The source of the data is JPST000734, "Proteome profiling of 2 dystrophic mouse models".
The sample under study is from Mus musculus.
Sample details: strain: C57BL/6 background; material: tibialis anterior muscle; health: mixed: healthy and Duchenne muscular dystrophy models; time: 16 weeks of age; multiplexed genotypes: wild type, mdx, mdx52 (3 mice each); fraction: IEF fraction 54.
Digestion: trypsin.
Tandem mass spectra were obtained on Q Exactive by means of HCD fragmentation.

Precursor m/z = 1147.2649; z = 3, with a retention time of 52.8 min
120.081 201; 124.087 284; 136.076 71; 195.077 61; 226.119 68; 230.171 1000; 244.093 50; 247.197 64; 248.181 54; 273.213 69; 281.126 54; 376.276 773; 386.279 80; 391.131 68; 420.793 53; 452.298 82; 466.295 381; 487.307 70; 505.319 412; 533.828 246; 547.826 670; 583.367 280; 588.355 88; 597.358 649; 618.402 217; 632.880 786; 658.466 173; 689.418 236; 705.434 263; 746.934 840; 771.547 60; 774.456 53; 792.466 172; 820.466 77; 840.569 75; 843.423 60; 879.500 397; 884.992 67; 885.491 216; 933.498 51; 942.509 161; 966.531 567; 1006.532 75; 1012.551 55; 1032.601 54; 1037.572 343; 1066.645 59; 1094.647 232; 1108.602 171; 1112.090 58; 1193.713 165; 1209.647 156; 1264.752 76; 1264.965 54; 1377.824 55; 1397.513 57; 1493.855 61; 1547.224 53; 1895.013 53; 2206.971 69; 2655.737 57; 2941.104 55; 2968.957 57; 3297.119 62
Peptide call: [TMT6plex]-EK[TMT6plex]LCYVALDFENEM[Oxidation]ATAASSSSLEK[TMT6plex]
Estimated confidence: almost certain
Also possible: nothing close
PTMs: a TMT 6/10/11-plex tag on the N-terminus, a TMT 6/10/11-plex tag on K2, oxidation on M14 and a TMT 6/10/11-plex tag on K25; Molecular formula: C141[13C]12H246N31[15N]3O50S2; Calculated mass: 3438.7507 Da; Mass error: +6.4 ppm; Cleavages seen: 13 of 24
Assignments: imm(F) at 120.081, imm(Y) at 136.076, cleaved tag at 230.171, y1+ at 376.276, int(NEM[Oxidation]) at 391.131, y2-H2O+ at 487.307, y2+ at 505.319, y3+ at 618.402, y4+ at 705.434, y5-H2O+ at 774.456, y5+ at 792.466, y6+ at 879.500, b11++ at 885.491, b12-H2O++ at 933.498, b12++ at 942.509, y7+ at 966.531, y8+ at 1037.572, y9+ at 1108.602, y10+ at 1209.647, b9+ at 1493.855